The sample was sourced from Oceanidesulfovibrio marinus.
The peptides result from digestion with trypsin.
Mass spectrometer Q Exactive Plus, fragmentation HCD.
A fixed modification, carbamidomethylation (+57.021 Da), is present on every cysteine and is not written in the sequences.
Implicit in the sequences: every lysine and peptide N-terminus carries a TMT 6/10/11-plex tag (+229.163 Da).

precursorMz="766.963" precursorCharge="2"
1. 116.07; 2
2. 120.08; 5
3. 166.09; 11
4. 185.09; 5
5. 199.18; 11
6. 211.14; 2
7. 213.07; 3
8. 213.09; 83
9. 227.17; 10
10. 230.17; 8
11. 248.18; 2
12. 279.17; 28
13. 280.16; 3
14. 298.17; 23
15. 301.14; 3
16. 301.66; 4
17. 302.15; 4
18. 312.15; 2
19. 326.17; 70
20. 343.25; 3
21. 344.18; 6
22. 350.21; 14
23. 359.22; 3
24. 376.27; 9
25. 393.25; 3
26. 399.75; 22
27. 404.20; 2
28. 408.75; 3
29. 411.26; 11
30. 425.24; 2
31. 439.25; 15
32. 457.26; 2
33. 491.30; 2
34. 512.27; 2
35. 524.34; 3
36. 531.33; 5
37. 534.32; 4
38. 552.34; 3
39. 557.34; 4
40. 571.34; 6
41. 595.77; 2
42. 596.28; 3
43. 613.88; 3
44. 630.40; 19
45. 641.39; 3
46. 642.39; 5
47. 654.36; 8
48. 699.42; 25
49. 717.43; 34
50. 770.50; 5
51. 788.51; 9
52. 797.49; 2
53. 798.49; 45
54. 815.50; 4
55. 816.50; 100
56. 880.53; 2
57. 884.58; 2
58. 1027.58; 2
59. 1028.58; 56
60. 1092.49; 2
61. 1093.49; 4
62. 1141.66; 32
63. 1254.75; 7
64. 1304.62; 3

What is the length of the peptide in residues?
Residues: 12.

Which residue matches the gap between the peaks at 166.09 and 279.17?
Delta = 113.08; match: leucine or isoleucine (L/I) (residue mass 113.08).

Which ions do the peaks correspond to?
imm. F at 120.08, y1 at 166.09, internal-PD-CO at 185.09, internal-LI-CO at 199.18, internal-PD at 213.09, internal-LI at 227.17, intact tag at 230.17, y2 at 279.17, internal-VPD at 312.15, internal-PDL at 326.17, b1 at 343.25, internal-VPDL at 425.24, internal-PDLI at 439.25, b3 at 531.33, internal-PDLIL at 552.34, b4 at 630.40, b5-H2O at 699.42, b5 at 717.43, a6 at 788.51, b6-H2O at 798.49, b6 at 816.50, b8 at 1028.58, b9 at 1141.66, b10 at 1254.75

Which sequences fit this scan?
LSTVSVPDLILF
ID confidence: confident